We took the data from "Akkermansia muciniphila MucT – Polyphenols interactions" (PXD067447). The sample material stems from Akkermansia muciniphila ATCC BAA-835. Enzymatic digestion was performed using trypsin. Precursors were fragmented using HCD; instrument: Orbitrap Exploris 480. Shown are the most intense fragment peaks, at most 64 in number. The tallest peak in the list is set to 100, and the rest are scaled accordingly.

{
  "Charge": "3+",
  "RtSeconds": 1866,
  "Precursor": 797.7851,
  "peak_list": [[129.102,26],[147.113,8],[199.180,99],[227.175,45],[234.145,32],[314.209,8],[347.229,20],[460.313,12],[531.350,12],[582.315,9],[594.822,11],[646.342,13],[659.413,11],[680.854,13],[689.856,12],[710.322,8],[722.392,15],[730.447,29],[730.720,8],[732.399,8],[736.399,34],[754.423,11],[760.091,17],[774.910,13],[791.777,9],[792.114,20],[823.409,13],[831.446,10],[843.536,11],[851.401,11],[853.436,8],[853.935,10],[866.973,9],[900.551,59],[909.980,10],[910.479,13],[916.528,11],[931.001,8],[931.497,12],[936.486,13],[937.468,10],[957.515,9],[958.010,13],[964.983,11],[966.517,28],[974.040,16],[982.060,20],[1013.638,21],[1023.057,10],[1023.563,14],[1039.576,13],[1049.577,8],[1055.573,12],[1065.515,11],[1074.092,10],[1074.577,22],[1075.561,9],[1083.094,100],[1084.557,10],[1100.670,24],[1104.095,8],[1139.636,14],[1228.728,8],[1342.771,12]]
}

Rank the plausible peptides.
1. ILSDGKQGHLNQSLGLAQALISK | confident

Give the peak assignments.
147.113 -> y1, 234.145 -> y2, 347.229 -> y3, 460.313 -> y4, 531.350 -> y5, 659.413 -> y6, 730.447 -> y7, 843.536 -> y8, 900.551 -> y9, 1013.638 -> y10, 1100.670 -> y11, 1228.728 -> y12, 1342.771 -> y13, 982.060 -> y19^2, 1039.576 -> y20^2, 1083.094 -> y21^2, 722.392 -> y21^3, 1139.636 -> y22^2, 760.091 -> y22^3, 227.175 -> b2, 314.209 -> b3, 936.486 -> b9, 1049.577 -> b10, 582.315 -> b11^2, 646.342 -> b12^2, 689.856 -> b13^2, 774.910 -> b15^2, 831.446 -> b16^2, 866.973 -> b17^2, 931.001 -> b18^2, 966.517 -> b19^2, 1023.057 -> b20^2, 129.102 -> y1-H2O, 1074.092 -> y21-H2O^2, 1074.577 -> y21-NH3^2, 680.854 -> b13-H2O^2, 957.515 -> b19-H2O^2, 958.010 -> b19-NH3^2, 199.180 -> a2, 791.777 -> p-H2O^3, 792.114 -> p-NH3^3, 931.497 -> b18^2 iso1, 1023.563 -> b20^2 iso1